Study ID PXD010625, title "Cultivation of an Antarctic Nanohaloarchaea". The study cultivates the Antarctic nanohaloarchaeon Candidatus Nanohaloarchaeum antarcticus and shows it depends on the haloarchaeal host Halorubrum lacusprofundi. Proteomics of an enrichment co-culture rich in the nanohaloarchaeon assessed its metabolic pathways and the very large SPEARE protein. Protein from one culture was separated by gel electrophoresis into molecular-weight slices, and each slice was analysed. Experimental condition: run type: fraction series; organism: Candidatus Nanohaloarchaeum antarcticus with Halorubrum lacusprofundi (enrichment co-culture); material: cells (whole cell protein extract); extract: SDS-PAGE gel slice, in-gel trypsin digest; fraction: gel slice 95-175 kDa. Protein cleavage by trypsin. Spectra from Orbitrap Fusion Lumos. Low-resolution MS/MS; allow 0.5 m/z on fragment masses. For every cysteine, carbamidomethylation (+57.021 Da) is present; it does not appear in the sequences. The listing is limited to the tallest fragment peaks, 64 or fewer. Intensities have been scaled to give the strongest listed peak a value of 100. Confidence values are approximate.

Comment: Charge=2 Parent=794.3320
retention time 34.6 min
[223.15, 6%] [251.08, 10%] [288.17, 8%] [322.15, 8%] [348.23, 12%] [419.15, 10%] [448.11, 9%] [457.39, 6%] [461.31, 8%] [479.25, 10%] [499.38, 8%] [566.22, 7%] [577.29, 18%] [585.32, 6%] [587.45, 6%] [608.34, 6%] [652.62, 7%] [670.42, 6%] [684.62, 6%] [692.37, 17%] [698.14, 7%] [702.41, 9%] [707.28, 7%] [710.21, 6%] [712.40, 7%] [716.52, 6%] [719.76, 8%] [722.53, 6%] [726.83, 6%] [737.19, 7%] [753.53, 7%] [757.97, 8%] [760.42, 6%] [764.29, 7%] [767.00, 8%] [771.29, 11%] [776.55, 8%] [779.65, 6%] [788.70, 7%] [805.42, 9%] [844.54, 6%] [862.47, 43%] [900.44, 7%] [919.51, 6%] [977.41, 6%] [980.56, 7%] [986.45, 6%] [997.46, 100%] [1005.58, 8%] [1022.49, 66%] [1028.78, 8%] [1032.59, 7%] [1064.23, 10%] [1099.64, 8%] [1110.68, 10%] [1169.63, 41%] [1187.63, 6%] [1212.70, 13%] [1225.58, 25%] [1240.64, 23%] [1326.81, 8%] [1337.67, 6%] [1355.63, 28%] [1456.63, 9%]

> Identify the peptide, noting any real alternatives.
MTDAFCGIDESWR
Confidence in the match: 99%

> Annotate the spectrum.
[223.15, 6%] [n/a] [251.08, 10%] [n/a] [288.17, 8%] [n/a] [322.15, 8%] [n/a] [348.23, 12%] [b_3] [419.15, 10%] [b_4] [448.11, 9%] [y_3] [457.39, 6%] [n/a] [461.31, 8%] [n/a] [479.25, 10%] [n/a] [499.38, 8%] [n/a] [566.22, 7%] [b_5] [577.29, 18%] [y_4] [585.32, 6%] [y_9++] [587.45, 6%] [n/a] [608.34, 6%] [n/a] [652.62, 7%] [n/a] [670.42, 6%] [n/a] [684.62, 6%] [n/a] [692.37, 17%] [y_5] [698.14, 7%] [n/a] [702.41, 9%] [n/a] [707.28, 7%] [n/a] [710.21, 6%] [n/a] [712.40, 7%] [n/a] [716.52, 6%] [n/a] [719.76, 8%] [n/a] [722.53, 6%] [n/a] [726.83, 6%] [n/a] [737.19, 7%] [n/a] [753.53, 7%] [n/a] [757.97, 8%] [n/a] [760.42, 6%] [n/a] [764.29, 7%] [n/a] [767.00, 8%] [n/a] [771.29, 11%] [n/a] [776.55, 8%] [n/a] [779.65, 6%] [n/a] [788.70, 7%] [n/a] [805.42, 9%] [y_6] [844.54, 6%] [y_7-H2O] [862.47, 43%] [y_7] [900.44, 7%] [n/a] [919.51, 6%] [n/a] [977.41, 6%] [n/a] [980.56, 7%] [n/a] [986.45, 6%] [n/a] [997.46, 100%] [n/a] [1005.58, 8%] [n/a] [1022.49, 66%] [y_8] [1028.78, 8%] [n/a] [1032.59, 7%] [n/a] [1064.23, 10%] [n/a] [1099.64, 8%] [n/a] [1110.68, 10%] [n/a] [1169.63, 41%] [y_9] [1187.63, 6%] [n/a] [1212.70, 13%] [n/a] [1225.58, 25%] [n/a] [1240.64, 23%] [y_10] [1326.81, 8%] [n/a] [1337.67, 6%] [y_11-H2O] [1355.63, 28%] [y_11] [1456.63, 9%] [y_12]

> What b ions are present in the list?
b3, b4 and b5.